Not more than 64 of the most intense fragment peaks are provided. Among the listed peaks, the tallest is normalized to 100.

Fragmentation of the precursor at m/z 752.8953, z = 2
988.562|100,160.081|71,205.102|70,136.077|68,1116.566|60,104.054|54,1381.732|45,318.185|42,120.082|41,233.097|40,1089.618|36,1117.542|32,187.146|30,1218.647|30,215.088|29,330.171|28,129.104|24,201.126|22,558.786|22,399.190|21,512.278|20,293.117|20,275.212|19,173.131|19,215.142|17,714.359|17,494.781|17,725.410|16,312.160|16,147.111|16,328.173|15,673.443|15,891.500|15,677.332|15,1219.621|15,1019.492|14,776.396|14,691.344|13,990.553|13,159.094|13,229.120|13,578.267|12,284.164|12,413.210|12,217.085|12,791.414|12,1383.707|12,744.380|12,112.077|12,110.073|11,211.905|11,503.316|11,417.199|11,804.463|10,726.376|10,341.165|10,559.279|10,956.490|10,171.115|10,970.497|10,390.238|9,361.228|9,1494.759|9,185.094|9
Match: FGLAPGWVVNMADK (confidence 0.99)
Elemental formula: C70H105N17O18S
Share of listed intensity explained: 29%
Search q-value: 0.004
Source protein: Large ribosomal subunit protein uL15m (MRPL15, Q9P015)
Measured neutral mass: 1503.776 Da
Peptide ends: one end was not made by the enzyme
Ion assignments:
104.054,immonium M
120.082,immonium F
129.104,y1-H2O
147.111,y1
159.094,immonium W
205.102,b2
318.185,b3
341.165,int. PGW
558.786,y10++
578.267,y5
677.332,y6
744.380,parent-NH3++
776.396,y7
1019.492,y9
1116.566,y10

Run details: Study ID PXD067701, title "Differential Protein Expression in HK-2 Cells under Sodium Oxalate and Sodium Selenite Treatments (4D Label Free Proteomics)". Species: Homo sapiens. Sample conditions: strain: HK-2; material: cells. Proteolysis was carried out with trypsin. MS instrument: Q Exactive | fragmentation: HCD.